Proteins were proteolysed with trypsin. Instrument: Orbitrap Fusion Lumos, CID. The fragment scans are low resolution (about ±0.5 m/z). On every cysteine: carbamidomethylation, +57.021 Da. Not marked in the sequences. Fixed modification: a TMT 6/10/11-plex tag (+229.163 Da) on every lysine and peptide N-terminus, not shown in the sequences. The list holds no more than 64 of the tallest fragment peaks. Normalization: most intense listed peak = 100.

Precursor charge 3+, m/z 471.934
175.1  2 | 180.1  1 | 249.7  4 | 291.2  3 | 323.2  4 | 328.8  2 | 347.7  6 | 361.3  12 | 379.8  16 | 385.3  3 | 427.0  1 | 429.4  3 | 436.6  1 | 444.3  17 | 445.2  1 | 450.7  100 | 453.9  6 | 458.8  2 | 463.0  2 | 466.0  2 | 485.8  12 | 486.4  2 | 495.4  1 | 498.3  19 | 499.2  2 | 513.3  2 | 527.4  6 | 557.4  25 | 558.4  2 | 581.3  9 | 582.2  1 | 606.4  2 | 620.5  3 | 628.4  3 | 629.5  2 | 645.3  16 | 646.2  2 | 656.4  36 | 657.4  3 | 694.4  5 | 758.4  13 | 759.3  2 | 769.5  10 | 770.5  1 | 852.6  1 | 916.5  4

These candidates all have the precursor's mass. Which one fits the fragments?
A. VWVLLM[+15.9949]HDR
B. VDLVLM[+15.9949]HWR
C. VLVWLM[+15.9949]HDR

VDLVLM[+15.9949]HWR, labeled B.

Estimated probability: 99%
Ions assigned: y1 (175.1), y3(2+) (249.7), y4(2+) (323.2), y2 (361.3), y5(2+) (379.8), b5(2+) (385.3), y6(2+) (429.4), b2 (444.3), b2 isotope (445.2), parent-H2O(3+) (466.0), y7(2+) (485.8), y3 (498.3), y3 isotope (499.2), b7(2+) (527.4), b3 (557.4), b3 isotope (558.4), b8(2+) (620.5), y4 (645.3), y4 isotope (646.2), b4 (656.4), b4 isotope (657.4), y5 (758.4), y5 isotope (759.3), b5 (769.5), b5 isotope (770.5), b6 (916.5)